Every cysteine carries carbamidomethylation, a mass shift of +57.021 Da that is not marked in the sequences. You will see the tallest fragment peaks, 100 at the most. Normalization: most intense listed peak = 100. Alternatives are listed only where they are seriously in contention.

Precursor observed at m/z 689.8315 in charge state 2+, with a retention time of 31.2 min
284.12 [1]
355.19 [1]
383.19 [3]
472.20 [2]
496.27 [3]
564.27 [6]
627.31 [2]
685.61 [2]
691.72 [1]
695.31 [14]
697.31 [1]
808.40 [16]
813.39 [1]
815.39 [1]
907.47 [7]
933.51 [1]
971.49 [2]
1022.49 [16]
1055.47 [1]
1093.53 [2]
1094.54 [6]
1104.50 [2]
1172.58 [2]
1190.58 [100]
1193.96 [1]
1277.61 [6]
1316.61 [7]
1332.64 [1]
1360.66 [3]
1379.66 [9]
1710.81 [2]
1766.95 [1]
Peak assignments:
564.27  y5
695.31  y6 +M
808.40  y7 +I
907.47  y8 +V
1022.49  y9 +D
1093.53  y10 +A
1190.58  y11 +P
1277.61  y12 +S
472.20  b5
815.39  b8 +VIM
1172.58  y11-H2O
284.12  int. PAD
383.19  int. PADV
496.27  int. PADVI
627.31  int. PADVIM
Interpretation: TSPADVIMWSGSK (near certain)
Mods: none | Calculated mass: 1377.6599 Da | Share of listed intensity explained: 81% | Bond coverage: 8 of 12 | Order not fixed by the main ion series: W9-K13

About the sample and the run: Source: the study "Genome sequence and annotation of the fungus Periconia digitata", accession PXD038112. The biological material was derived from Periconia digitata. Recorded for this sample: strain: Y3 (CNCM I-4278); material: mycelium. enzyme=trypsin. Source instrument: timsTOF Pro.